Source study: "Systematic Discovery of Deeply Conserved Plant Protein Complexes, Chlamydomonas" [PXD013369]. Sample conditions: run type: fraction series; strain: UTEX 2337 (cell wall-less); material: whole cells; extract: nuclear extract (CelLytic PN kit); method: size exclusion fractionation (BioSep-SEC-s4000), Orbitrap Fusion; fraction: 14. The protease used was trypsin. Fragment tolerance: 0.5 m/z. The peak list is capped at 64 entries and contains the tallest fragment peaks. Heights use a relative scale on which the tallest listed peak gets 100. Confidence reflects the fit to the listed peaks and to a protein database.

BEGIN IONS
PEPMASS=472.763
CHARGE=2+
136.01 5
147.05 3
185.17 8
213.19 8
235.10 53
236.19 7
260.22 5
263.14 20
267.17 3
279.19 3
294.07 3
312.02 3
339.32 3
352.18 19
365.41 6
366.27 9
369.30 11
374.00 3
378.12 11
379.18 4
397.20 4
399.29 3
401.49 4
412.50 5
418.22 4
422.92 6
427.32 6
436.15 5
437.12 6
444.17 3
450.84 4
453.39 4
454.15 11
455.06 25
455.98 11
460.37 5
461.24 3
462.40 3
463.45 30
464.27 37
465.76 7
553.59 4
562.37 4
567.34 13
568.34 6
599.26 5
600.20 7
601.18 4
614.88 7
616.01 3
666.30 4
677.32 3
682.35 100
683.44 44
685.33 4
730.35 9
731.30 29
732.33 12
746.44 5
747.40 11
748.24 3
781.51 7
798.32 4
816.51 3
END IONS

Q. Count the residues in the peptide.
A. Number of residues: 8.

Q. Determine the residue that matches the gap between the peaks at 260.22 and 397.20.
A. The gap equals 136.98 and corresponds to histidine (H), which has a residue mass of 137.06.

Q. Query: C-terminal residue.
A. K, lysine.

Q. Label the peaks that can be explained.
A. y1 147.05; y2 260.22; y3 397.20; y5 567.34; y6 682.35; y7 781.51; b2 263.14; b3 378.12; b6 685.33; b7 798.32; a2 235.10; precursor-H2O++ 463.45; y5 isotope 568.34; y6 isotope 683.44

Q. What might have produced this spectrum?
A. YVDGIHLK (near certain, 99%)

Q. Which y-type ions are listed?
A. y1, y2, y3, y5, y6 and y7.

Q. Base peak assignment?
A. The peak at m/z 682.35 is the ion y6, which here means the last 6 residues (DGIHLK), charge 1+.

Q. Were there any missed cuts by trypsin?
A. Missed cleavages: none.

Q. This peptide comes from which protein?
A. Phosphofructokinase domain-containing protein (CHLRE_06g262900v5, A8HX70), residues 233 to 240.